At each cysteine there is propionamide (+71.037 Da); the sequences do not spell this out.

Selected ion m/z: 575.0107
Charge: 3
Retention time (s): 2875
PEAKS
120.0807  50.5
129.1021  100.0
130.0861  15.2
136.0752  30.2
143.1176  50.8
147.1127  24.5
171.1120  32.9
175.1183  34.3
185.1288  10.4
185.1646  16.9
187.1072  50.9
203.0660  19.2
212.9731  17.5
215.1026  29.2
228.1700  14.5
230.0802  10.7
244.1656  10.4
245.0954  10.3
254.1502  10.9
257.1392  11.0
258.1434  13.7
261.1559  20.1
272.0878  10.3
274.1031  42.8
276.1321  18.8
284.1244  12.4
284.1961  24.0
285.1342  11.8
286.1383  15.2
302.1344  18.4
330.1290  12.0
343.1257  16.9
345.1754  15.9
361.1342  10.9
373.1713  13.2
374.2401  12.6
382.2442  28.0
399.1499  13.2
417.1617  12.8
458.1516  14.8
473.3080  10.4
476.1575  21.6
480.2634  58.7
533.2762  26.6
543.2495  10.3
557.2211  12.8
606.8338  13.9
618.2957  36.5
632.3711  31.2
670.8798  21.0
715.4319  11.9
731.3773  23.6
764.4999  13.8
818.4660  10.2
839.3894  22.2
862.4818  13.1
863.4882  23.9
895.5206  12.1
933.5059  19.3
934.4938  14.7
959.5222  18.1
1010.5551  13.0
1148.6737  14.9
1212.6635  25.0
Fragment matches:
* 147.11 = y(1) +K
* 261.16 = y(2) +N
* 374.24 = y(3) +L
* 473.31 = y(4) +V
* 715.43 = y(6) +EI
* 959.52 = y(8) +PM[Oxidation]
* 480.26 = y(8)²⁺
* 1212.66 = y(11) +PGV
* 606.83 = y(11)²⁺
* 670.88 = y(12)²⁺ +K
* 171.11 = b(2) +VA
* 284.20 = b(3) +I
* 764.50 = b(8)
* 129.10 = y(1)-H2O
* 130.09 = y(1)-NH3
* 895.52 = y(8)-CH4SO
* 143.12 = a(2)
* 254.15 = internal-PGV
* 382.24 = internal-VKPG
Candidate: VAIVKPGVPM[Oxidation]EIVLNK
Confidence: 99%
Other possibilities: -
Modified residues: oxidation on M10 | Elemental formula: C79H139N19O21S | Share of listed intensity explained: 37% | Bonds covered: 10 of 15 | Protein's organism: Bos taurus | Neutral mass: 1722.010 Da

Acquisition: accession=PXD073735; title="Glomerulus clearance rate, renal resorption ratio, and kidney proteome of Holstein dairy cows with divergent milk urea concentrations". Species sampled: Bos taurus. Enzyme: trypsin. Mass spectrometer used: Q Exactive HF.